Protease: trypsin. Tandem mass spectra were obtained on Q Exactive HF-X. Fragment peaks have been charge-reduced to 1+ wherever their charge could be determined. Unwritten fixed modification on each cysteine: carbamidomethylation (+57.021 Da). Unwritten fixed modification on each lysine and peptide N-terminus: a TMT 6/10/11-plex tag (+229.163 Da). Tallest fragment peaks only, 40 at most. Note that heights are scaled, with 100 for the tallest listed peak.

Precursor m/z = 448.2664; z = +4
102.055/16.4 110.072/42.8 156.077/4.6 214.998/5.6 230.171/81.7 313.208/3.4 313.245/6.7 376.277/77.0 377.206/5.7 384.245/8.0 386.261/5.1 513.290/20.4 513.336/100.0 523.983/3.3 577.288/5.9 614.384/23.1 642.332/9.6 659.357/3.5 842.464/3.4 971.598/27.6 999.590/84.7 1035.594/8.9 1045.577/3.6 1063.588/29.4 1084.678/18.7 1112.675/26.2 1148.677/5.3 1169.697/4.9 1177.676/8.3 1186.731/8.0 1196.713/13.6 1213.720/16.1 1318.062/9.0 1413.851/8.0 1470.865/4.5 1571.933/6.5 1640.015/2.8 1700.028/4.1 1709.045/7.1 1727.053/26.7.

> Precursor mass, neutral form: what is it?
The expression (m/z − 1.00728) × 4 evaluates to 1789.036 Da.

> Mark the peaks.
imm(E) = 102.055, imm(H) = 110.072, intact tag = 230.171, y1 = 376.277, b1 = 377.206, b2-CH4SO = 384.245, b3-CH4SO = 513.290, y2 = 513.336, b3 = 577.288, y3 = 614.384, b4-CH4SO = 642.332, b5-CH4SO = 999.590, a5 = 1035.594, b5-H2O = 1045.577, b5 = 1063.588, b6-CH4SO = 1112.675, b7-CH4SO = 1213.720, y8 = 1413.851

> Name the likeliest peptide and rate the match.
{"M(+15.99)AEEKLTHK": "almost certain"}

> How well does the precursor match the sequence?
Error in ppm: -0.6 (calculated m/z 448.2667).